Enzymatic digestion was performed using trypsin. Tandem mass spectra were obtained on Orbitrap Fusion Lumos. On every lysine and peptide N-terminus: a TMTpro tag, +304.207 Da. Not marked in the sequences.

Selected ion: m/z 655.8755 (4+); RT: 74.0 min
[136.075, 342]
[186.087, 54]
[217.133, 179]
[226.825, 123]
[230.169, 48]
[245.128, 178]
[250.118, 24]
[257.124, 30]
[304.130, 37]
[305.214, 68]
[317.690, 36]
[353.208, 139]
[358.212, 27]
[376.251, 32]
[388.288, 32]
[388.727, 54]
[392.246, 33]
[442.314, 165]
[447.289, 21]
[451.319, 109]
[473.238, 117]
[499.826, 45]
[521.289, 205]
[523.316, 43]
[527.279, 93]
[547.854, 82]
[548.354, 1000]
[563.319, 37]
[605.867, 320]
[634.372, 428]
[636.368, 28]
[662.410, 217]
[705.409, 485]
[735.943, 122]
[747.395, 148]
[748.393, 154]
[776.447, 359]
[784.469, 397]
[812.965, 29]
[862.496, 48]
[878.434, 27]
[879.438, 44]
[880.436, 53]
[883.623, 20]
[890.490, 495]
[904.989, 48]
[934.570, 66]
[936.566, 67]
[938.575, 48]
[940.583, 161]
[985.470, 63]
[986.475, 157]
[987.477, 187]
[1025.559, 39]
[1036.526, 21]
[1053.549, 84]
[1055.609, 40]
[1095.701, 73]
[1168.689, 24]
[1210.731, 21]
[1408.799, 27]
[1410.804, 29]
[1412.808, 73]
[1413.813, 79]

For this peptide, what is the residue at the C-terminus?
Lysine [K].

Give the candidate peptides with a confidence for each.
SELAANYPFIDPDKK
Estimated probability: 99%
Other possibilities: n/a

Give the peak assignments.
y1 451.319
y2 883.623
y2++ 442.314
y3++ 499.826
y4 1095.701
y4++ 548.354
y5 1210.731
y5++ 605.867
y6++ 662.410
y7++ 735.943
y8++ 784.469
y8+++ 523.316
b1 392.246
b2 521.289
b3 634.372
b4 705.409
b5 776.447
b6 890.490
b7 1053.549
b7-NH3 1036.526
a6 862.496
a7 1025.559
int AN 186.087
int PF-CO 217.133
int PF 245.128
int AAN 257.124
int PFI 358.212
int PFID 473.238
immonium Y 136.075
intact tag 305.214

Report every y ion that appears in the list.
y1, y2, y3, y4, y5, y6, y7 and y8.

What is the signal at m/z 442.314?
The m/z 442.314 peak is y2++, meaning the last 2 residues (KK), charge 2+.

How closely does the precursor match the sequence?
The m/z calculates to 655.8755, so the error is 0.0 ppm.